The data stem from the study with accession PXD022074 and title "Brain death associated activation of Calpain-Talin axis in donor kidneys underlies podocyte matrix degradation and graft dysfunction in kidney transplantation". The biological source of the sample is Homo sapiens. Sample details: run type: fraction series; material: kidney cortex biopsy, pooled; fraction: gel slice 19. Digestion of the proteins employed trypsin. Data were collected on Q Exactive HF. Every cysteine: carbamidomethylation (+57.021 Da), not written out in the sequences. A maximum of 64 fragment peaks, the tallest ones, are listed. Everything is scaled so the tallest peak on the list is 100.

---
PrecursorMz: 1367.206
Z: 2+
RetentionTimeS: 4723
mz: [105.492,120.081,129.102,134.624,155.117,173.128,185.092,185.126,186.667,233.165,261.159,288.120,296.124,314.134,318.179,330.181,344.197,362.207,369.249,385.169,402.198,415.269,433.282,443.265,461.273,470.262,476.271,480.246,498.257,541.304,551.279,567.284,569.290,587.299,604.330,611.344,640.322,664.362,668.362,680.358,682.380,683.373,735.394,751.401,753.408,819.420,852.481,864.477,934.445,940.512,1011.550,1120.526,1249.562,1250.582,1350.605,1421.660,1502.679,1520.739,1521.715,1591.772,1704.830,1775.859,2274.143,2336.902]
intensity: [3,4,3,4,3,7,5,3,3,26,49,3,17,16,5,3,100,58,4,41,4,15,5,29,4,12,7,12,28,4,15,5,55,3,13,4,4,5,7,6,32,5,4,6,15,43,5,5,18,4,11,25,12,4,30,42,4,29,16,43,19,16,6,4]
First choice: LFTVPSEALAIAVATEWDSQQDTIK [near certain, 99%]
Modified residues: none; Molecular formula: C123H193N29O41; Theoretical neutral mass: 2732.3909 Da; Share of listed intensity explained: 77%; Backbone bonds with an ion: 15 of 24; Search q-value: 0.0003; Protein: ATP synthase mitochondrial F1 complex assembly factor 2 (ATPAF2, Q8N5M1); Position in protein: 78-102; Species: Homo sapiens
Ions assigned:
ion	m/z
imm(F)	120.08
y1-18	129.10
internal-PS	185.09
a2	233.17
b2	261.16
internal-SEA	288.12
internal-PSE-18	296.12
internal-PSE	314.13
b3-18	344.20
b3	362.21
internal-ALAI	369.25
internal-PSEA	385.17
a4	433.28
b4-18	443.27
b4	461.27
y4	476.27
internal-PSEAL	498.26
internal-PSEALA	569.29
y5-17	587.30
y5	604.33
y7	819.42
y8	934.45
b9-18	940.51
b10-18	1011.55
y9	1120.53
y10	1249.56
y11	1350.61
y12	1421.66
y13	1520.74
y14	1591.77
y15	1704.83
y16	1775.86